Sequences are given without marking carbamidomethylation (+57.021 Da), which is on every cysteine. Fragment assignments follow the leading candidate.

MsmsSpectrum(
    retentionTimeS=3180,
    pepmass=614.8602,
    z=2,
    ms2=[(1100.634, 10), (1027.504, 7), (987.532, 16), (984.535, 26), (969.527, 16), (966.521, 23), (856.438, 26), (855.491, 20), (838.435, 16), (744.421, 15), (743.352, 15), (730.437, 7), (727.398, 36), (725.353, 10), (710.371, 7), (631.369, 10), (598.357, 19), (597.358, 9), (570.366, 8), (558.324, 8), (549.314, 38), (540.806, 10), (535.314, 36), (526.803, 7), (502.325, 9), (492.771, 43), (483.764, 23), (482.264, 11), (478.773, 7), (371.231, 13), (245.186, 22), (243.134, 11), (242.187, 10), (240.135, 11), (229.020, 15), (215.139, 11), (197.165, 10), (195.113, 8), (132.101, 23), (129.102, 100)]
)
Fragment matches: y1 +L (132.101), y2 +L (245.186), y4 +KE (502.325), y5 +E (631.369), y6 +V (730.437), y8 +EQ (987.532), y9 +L (1100.634), b2 +KL (242.187), b3 +E (371.231), b5 +QV (598.357), b6 +E (727.398), b7 +K (855.491), b8 +E (984.535), b8^2 (492.771), b9^2 +L (549.314), y8-H2O (969.527), b4-NH3 (482.264), b6-NH3 (710.371), b8-H2O (966.521), b8-H2O^2 (483.764), b9-NH3^2 (540.806), int. LE-CO (215.139), int. LE (243.134)
Assignment: KLEQVEKELL
Reliability: 99%
Elemental formula: C55H97N13O18 | Calculated monoisotopic mass: 1227.7075 Da | Error: -1.3 ppm | Share of listed intensity explained: 57% | Bond coverage: 9 of 9 | Source protein: ATP synthase peripheral stalk subunit OSCP, mitochondrial (ATP5PO, P48047) | Protein positions: 54-63 | Protein's organism: Homo sapiens | Neutral mass: 1227.706 Da | Peptide ends: one end was not made by the enzyme | Order taken from the database: none

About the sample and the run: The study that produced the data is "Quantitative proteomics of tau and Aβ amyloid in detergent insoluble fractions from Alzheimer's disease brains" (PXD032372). Sampled organism(s): Homo sapiens. The sample: material: frontal cortex; clinical group: Alzheimer's disease. Digestion enzyme: Lys-N. The instrument in this experiment was Orbitrap Eclipse; ions were fragmented by HCD.